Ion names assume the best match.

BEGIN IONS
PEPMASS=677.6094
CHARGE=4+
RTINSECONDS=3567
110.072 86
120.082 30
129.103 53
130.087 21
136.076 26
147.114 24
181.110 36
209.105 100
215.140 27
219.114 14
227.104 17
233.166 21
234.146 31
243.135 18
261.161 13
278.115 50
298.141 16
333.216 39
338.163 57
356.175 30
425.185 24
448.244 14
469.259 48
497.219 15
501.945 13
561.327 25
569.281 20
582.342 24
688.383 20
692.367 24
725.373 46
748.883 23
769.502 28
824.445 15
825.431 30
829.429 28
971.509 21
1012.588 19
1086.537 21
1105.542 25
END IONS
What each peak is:
ion	m/z
y1 +K	147.114
y2 +S	234.146
y3 +V	333.216
y4 +D	448.244
y5 +L	561.327
y6 +M	692.367
y7 +H	829.429
y9 +FE	1105.542
b2 +HA	209.105
b3 +F	356.175
b4 +I	469.259
b5 +L	582.342
b7 +QD	825.431
b12^2	688.383
b13^3 +Q	501.945
y1-H2O	129.103
y1-NH3	130.087
b3-H2O	338.163
a2	181.110
int. AF	219.114
int. FI-CO	233.166
int. FI	261.161
int. HMLD	497.219
H immonium	110.072
F immonium	120.082
Match: HAFILQDTKALHQVFEHMLDVSK
Est. probability: 0.99
Runners-up: none close
Modified residues: none
Molecular formula: C123H191N33O34S
Calculated monoisotopic mass: 2706.3952 Da
Mass error: +4.9 ppm
Intensity explained: 69%
Observed mass: 2706.408 Da
Order taken from the database: H1-A2, Q6-D7, T8-H12, F15-E16

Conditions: The specimen is from Homo sapiens. Digested with trypsin. Fragmentation used: HCD.